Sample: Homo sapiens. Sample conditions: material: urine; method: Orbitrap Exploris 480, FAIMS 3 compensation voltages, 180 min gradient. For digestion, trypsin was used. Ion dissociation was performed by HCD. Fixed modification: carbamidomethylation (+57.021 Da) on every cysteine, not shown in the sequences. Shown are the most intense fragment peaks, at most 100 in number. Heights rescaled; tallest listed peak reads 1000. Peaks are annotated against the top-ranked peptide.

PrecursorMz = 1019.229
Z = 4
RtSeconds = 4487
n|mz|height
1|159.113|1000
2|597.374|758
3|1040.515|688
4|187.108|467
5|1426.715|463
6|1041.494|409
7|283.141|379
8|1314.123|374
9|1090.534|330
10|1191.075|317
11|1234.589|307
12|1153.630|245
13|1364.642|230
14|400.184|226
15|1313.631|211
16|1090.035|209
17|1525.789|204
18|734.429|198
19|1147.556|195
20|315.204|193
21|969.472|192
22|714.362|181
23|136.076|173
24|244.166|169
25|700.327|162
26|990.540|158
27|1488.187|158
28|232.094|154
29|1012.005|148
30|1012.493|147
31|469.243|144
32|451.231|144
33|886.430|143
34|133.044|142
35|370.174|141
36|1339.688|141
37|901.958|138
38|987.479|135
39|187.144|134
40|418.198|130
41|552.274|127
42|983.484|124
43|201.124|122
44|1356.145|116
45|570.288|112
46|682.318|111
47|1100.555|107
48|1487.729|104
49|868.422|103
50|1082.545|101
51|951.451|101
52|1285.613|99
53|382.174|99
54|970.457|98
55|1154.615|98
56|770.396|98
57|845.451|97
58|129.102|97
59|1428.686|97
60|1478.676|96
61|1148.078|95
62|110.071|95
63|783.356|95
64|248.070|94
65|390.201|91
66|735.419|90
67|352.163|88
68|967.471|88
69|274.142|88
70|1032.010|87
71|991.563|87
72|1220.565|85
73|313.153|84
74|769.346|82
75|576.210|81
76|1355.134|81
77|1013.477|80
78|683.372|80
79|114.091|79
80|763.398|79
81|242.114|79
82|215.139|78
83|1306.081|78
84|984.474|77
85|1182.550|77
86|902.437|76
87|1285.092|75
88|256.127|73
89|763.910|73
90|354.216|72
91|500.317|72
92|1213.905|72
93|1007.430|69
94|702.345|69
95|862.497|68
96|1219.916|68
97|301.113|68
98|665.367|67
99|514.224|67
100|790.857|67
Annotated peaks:
mz,ion
110.071,imm(H)
129.102,y1-H2O
133.044,imm(C(cam))
136.076,imm(Y)
159.113,a2
187.108,b2
187.144,internal TI-CO
201.124,internal VT
215.139,internal TI
232.094,internal SGS
242.114,internal GSP
244.166,y2
248.070,internal SC
256.127,b3-H2O
274.142,b3
283.141,internal PGQ
313.153,b4-H2O
315.204,y3
354.216,internal PGKA
370.174,internal SPGQ
390.201,a5
400.184,b5-H2O
418.198,b5
469.243,internal PGQSV
500.317,y5
570.288,internal PGQSVT
597.374,y6
682.318,b8-H2O
700.327,b8
734.429,y7
763.398,y13++
769.346,b9-H2O
845.451,y8-NH3
862.497,y8
868.422,b10-H2O
886.430,b10
901.958,y15++
969.472,b11-H2O
970.457,b11-NH3
983.484,y16++
987.479,b11
990.540,y9
1012.005,y17++
1032.010,y18-NH3++
1040.515,y18++
1082.545,b12-H2O
1090.035,y19++
1090.534,y19++ iso1
1100.555,b12
1147.556,y20++
1153.630,y10
1182.550,y21-NH3++
1191.075,y21++
1234.589,y22++
1285.092,y23++
1313.631,y24++
1314.123,y24++ iso1
1339.688,y11
1355.134,y25-H2O++
1426.715,y12
1478.676,y27-H2O++
1525.789,y13
Candidate sequences:
#1 SVSGSPGQSVTISCTGTSSDVGGYNYVSWYQQHPGKAPK (99%)
PTMs: only the fixed ones
Theoretical neutral mass: 4072.8861 Da
Matched intensity: 75%
Species: Homo sapiens
Measured neutral mass: 4072.887 Da